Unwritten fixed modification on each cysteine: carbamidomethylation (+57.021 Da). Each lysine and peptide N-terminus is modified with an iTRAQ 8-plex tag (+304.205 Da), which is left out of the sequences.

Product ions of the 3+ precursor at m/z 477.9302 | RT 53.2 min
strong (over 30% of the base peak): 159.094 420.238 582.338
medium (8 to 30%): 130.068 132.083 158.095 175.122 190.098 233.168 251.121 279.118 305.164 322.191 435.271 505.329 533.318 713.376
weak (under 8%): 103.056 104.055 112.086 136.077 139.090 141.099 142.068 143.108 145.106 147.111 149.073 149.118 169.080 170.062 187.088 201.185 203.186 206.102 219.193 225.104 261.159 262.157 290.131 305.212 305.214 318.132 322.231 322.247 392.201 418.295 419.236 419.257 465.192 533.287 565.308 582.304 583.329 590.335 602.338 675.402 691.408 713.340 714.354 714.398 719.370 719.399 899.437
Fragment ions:
mz,ion
420.24,b1
159.09,imm(W)
582.34,y4
713.38,y5
533.32,b2
175.12,y1
305.16,y2-NH3
435.27,y3
505.33,a2
322.19,y2
158.10,y1-NH3
691.41,a3
719.40,b3
104.06,imm(M)
261.16,int(FI)
305.21,intact tag
565.31,y4-NH3
392.20,int(MFI)
112.09,imm(R-NH3)
465.19,int(WMF)
Best hit: DLWMFIFR (prob. 0.99)
Error: +0.0 ppm
Bonds covered: 7 of 7
From protein: Ring finger protein 213 (RNF213, A0ABI7Z923)
Residues: 3730-3737
Observed mass: 1430.769 Da
Residues the ladder does not order: none

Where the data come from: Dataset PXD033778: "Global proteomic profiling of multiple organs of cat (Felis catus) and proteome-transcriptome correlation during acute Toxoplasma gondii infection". organism=Felis catus. Sample details: time: 7 days post-infection. The proteins underwent trypsin digestion. The instrument was TripleTOF 5600.